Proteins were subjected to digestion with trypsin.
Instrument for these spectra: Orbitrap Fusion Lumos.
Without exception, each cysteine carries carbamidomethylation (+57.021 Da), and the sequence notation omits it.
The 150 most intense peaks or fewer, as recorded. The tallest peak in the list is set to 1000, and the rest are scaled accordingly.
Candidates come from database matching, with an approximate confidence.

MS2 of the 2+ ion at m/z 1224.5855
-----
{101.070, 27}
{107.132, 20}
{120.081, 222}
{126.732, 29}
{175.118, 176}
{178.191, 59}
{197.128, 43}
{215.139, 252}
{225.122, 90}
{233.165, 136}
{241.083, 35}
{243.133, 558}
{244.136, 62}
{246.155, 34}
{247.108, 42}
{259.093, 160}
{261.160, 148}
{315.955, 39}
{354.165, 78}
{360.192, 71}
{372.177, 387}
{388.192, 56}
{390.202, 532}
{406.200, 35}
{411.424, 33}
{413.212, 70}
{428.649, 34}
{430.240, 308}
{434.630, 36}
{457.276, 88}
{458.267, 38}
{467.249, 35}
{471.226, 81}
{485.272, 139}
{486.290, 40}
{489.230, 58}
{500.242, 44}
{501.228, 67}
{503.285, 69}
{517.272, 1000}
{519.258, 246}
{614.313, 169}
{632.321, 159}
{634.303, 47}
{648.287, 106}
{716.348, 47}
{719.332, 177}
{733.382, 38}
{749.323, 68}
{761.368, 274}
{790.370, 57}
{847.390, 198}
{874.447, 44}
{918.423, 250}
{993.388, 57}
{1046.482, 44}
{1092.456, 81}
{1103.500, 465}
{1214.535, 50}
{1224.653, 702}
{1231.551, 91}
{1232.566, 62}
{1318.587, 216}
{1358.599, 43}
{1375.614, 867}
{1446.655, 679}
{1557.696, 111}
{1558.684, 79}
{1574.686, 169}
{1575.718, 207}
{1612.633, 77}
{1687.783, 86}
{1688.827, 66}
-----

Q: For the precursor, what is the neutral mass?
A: 2447.156 Da, from (m/z − 1.00728) × 2.

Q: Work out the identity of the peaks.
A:
175.118,y1 +R
246.155,y2 +A
430.240,y4 +PS
517.272,y5 +S
719.332,y7 +SD
790.370,y8 +A
847.390,y9 +G
918.423,y10 +A
1046.482,y11 +Q
1103.500,y12 +G
1231.551,y13 +Q
1318.587,y14 +S
1375.614,y15 +G
1446.655,y16 +A
1687.783,y18 +IQ
243.133,b2 +EL
390.202,b3 +F
503.285,b4 +I
632.321,b5 +E
761.368,b6 +E
874.447,b7 +I
413.212,y4-17
500.242,y5-17
1214.535,y13-17
1358.599,y15-17
1557.696,y17-17
225.122,b2-18
485.272,b4-18
614.313,b5-18
215.139,a2
233.165,LF-28 internal
241.083,EE-18 internal
259.093,EE internal
261.160,LF internal
354.165,IEE-18 internal
372.177,IEE internal
101.070,Q immonium
120.081,F immonium
244.136,b2 isotope

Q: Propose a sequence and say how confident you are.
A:
  ELFIEEIQAGSQGQAGASDSPSAR: 0.99